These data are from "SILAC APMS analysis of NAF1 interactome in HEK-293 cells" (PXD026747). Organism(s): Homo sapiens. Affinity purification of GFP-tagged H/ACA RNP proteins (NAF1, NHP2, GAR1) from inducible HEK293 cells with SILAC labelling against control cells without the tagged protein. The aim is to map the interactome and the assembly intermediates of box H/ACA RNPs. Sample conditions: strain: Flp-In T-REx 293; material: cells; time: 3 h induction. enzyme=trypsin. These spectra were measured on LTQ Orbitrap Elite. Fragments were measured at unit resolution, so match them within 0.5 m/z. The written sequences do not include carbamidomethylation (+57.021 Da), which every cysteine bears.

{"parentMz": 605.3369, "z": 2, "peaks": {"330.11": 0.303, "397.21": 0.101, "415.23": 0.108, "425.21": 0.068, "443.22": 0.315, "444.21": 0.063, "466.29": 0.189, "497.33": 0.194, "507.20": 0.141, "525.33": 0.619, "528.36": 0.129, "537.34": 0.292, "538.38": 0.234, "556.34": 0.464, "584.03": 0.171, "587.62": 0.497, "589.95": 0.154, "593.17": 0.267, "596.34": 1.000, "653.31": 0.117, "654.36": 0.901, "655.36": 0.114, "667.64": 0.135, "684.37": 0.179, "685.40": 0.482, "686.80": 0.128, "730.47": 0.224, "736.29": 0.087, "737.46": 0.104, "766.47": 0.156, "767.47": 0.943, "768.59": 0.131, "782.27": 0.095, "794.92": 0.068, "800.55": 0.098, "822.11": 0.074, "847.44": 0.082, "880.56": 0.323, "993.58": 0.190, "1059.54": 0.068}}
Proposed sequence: TDLLLEPYNK[+4.0251], probability 99%
Modified residues: a SILAC label on K10
Elemental formula: C55H84[2H]4N12O18
Monoisotopic mass: 1208.6591 Da
Mass error: +0.2 ppm
Backbone bonds with an ion: 6 of 9
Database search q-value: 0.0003
Protein: Myosin-9 (MYH9, P35579)
Measured neutral mass: 1208.659 Da
Stretches of unproven order: T1-D2, P7-N9
Annotated peaks: prec-H2O++ at 596.34, y6 at 767.47, y5 at 654.36, y4 at 525.33, b6 at 685.40, b5 at 556.34, y7 at 880.56, b4 at 443.22, b3 at 330.11, y8++ at 497.33, y8 at 993.58, y6 isotope at 768.59, a5 at 528.36, y5 isotope at 655.36, a4 at 415.23, b9 at 1059.54, b4-H2O at 425.21, b4 isotope at 444.21